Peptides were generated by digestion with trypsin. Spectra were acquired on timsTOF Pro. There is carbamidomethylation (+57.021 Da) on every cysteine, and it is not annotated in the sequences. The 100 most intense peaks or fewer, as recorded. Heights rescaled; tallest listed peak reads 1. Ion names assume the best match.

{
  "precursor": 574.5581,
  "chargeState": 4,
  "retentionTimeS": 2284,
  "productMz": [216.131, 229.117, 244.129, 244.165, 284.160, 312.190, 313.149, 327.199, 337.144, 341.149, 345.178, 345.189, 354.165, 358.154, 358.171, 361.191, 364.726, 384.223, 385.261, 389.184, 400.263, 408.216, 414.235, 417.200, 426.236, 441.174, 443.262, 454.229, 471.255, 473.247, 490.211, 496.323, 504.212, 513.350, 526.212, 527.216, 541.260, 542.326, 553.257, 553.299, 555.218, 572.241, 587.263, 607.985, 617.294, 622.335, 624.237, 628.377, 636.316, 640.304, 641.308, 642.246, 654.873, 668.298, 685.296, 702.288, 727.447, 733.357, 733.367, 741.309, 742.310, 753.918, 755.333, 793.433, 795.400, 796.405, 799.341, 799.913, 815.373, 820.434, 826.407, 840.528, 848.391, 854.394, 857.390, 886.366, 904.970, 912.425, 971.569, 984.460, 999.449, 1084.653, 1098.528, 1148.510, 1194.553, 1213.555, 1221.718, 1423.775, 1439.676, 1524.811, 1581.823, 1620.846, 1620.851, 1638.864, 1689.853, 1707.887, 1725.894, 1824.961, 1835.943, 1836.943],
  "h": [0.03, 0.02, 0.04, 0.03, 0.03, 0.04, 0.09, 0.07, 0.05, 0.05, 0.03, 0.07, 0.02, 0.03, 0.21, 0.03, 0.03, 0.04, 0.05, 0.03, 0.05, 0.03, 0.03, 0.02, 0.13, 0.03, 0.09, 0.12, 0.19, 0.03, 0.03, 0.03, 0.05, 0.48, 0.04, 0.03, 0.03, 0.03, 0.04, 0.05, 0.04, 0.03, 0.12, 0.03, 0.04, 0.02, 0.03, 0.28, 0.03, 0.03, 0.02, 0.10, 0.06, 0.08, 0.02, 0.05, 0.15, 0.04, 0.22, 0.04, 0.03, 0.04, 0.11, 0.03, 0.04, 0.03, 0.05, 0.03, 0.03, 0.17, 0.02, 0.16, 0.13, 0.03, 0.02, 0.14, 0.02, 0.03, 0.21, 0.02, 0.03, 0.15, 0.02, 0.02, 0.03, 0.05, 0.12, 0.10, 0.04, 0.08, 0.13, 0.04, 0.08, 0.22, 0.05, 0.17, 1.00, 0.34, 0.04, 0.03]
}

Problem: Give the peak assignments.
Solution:
- y2 +PK, 244.165
- y3 +R, 400.263
- y4 +L, 513.350
- y5 +D, 628.377
- y6 +V, 727.447
- y7 +L, 840.528
- y8 +M, 971.569
- y9 +L, 1084.653
- y10 +H, 1221.718
- y11^2 +S, 654.873
- y12 +D, 1423.775
- y13 +T, 1524.811
- y15 +GG, 1638.864
- y16 +S, 1725.894
- y17 +V, 1824.961
- b3 +SGV, 244.129
- b4 +N, 358.171
- b5 +I, 471.255
- y4-NH3, 496.323
- y15-H2O, 1620.851
- y16-H2O, 1707.887
- b4-NH3, 341.149
- b5-NH3, 454.229
- b6-NH3, 553.299
- a3, 216.131
- a5, 443.262
- int DL, 229.117
- int VNI, 327.199
- int GVNI, 384.223
- int NIVS, 414.235
- int TDSH, 441.174

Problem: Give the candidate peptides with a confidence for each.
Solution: SGVNIVSGGTDSHLMLVDLRPK
Confidence: near certain, 99%

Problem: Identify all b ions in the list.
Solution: b3, b4 and b5.